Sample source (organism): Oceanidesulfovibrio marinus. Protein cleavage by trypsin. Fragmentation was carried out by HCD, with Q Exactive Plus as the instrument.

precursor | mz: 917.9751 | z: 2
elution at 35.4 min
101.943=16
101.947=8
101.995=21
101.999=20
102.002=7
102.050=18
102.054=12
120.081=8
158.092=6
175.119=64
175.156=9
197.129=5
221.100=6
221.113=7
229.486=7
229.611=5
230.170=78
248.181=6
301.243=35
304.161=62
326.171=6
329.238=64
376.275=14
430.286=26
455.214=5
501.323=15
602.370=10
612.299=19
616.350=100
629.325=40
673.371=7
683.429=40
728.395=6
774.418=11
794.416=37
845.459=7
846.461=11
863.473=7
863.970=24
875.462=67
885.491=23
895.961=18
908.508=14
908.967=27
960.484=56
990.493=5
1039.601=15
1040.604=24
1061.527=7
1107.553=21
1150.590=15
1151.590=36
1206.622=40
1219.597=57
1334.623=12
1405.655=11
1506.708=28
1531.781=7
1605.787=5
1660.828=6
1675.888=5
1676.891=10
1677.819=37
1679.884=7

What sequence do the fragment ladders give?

The precursor appears at m/z 917.9751 with charge 2+; its neutral mass is 1833.936 Da.

y series | from C-terminus | start H2O + H+ (19.018):
y1 175.119: +156.101 = R
y2 304.161: +129.042 = E
y? 629.325: +325.164 = residues not identified by this step
y? 728.395: +99.070 = V
y? 875.462: +147.067 = F
y? 990.493: +115.031 = D
y? 1061.527: +71.034 = A
y? 1219.597: +158.070 = perhaps A + S, or G + T (order unknown)
y? 1334.623: +115.026 = D
y? 1405.655: +71.032 = A
y? 1506.708: +101.053 = T
What remains between the final y ion and the whole peptide (MH+)? 328.23 = V with the terminal +229.16

The b ions, taken from the N-terminus, build up from a proton (1.007):
b1 329.238: +328.231 = V with the terminal +229.16
b2 430.286: +101.048 = T
b3 501.323: +71.037 = A
b4 616.350: +115.027 = D
b5 673.371: +57.021 = G
b6 774.418: +101.047 = T
b7 845.459: +71.041 = A
b8 960.484: +115.025 = D
b9 1107.553: +147.069 = F
b10 1206.622: +99.069 = V
b? 1531.781: +325.159 = residues not identified by this step
b? 1660.828: +129.047 = E
What remains between the final b ion and the whole peptide (MH+, less water)? 156.10 = R

Reading, N- to C-terminus: [TMT6plex]-VTADGTADFV{325.159}ER (unresolved stretches are given as masses).

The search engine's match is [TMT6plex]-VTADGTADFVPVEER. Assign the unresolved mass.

PVE accounts for the 325.159 gap (calc. 325.164).
Calculated mass 1833.931 Da; observed 1833.936 Da.

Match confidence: secure
Fragment matches:
mz,ion
175.119,y1
304.161,y2
629.325,y5
728.395,y6
875.462,y7
990.493,y8
1061.527,y9
1219.597,y11
1334.623,y12
1405.655,y13
1506.708,y14
329.238,b1
430.286,b2
501.323,b3
616.350,b4
673.371,b5
774.418,b6
845.459,b7
960.484,b8
1107.553,b9
1206.622,b10
1531.781,b13
1660.828,b14
158.092,y1-NH3
612.299,y5-NH3
301.243,a1
908.967,prec-H2O^2+
197.129,internal VP
326.171,internal PVE
455.214,internal PVEE
102.054,imm. E
120.081,imm. F
230.170,whole tag